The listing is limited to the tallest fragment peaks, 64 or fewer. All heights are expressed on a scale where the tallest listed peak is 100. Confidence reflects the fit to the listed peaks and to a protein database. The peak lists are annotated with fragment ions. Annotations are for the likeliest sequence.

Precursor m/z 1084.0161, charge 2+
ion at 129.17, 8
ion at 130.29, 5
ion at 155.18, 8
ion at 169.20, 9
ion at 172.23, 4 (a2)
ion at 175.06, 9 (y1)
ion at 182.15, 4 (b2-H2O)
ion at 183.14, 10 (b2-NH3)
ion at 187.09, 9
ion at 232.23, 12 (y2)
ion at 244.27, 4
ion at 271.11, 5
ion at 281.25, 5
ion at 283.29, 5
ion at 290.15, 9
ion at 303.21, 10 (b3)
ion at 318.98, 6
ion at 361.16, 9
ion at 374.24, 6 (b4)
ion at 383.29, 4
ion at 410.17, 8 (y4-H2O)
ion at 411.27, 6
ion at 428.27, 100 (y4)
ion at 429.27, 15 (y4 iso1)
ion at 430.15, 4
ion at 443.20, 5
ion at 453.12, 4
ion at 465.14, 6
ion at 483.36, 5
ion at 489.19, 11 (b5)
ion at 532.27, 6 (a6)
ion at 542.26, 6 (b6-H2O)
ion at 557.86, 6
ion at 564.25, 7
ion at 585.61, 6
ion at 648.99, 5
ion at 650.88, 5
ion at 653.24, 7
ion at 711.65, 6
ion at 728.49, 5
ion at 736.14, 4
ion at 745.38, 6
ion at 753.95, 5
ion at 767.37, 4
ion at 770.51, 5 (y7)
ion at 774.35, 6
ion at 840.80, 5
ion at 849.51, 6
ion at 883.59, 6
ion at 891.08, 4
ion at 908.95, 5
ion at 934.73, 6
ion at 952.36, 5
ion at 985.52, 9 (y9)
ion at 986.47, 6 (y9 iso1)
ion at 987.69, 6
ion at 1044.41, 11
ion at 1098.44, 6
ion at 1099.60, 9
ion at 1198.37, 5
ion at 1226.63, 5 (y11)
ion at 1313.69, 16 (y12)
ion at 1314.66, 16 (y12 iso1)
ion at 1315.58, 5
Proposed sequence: KACADAT(ph)LSQITNNIDPVGR, probability 0.70; KACADATLS(ph)QITNNIDPVGR, probability 0.25
The peaks do not settle the modification site.
Organism: Rattus norvegicus
Neutral mass: 2166.018 Da

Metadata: The sample derives from Rattus norvegicus. Sample details: strain: Sprague Dawley; material: ventral tegmental area tissue; extract: RIPA lysate, SDS-PAGE in-gel trypsin digest. Recorded on Orbitrap Fusion Lumos. Fragment m/z values are accurate only to about 0.5.